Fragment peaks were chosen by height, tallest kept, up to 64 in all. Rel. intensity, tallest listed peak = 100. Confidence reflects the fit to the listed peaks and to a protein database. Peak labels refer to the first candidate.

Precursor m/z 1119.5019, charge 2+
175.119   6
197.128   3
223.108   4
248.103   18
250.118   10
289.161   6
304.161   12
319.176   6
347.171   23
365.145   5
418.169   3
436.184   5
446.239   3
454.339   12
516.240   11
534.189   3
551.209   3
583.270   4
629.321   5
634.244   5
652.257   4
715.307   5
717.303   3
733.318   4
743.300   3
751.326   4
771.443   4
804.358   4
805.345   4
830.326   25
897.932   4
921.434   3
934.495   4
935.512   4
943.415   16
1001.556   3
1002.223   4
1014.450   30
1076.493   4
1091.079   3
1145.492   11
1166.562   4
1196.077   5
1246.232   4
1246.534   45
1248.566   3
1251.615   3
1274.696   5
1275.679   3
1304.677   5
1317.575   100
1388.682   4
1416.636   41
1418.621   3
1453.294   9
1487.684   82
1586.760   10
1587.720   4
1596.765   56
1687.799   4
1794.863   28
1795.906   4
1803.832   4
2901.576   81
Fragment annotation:
175.119: y1+
289.161: y3+
583.270: y5+
743.300: y6+
830.326: y7+
943.415: y8+
1014.450: y9+
1145.492: y10+
1246.534: y11+
1317.575: y12+
1416.636: y13+
1487.684: y14+
1586.760: y15+
1687.799: y16+
365.145: b3+
436.184: b4+
551.209: b5+
652.257: b6+
751.326: b7+
921.434: b9+
418.169: b4-H2O+
534.189: b5-NH3+
634.244: b6-H2O+
733.318: b7-H2O+
804.358: b8-H2O+
805.345: b8-NH3+
1076.493: b11-NH3+
223.108: a2+
Peptide call: SYNADTVAVATMALSC(+57.02)MYGGR
Estimated confidence: very high
PTMs: carbamidomethylation on C16 | Calculated monoisotopic mass: 2236.9915 Da | Intensity explained: 55% | Backbone bonds with an ion: 16 of 20 | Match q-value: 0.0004 | Protein: Transcobalamin-like C-terminal domain-containing protein (NEMVEDRAFT_v1g241193, A7RWL1) | Neutral mass: 2236.989 Da

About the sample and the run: Sample from Nematostella vectensis. Cleaved with trypsin. Acquisition was done on Q Exactive. The peak lists were processed by MaxQuant, which moves fragments of known charge to their 1+ m/z.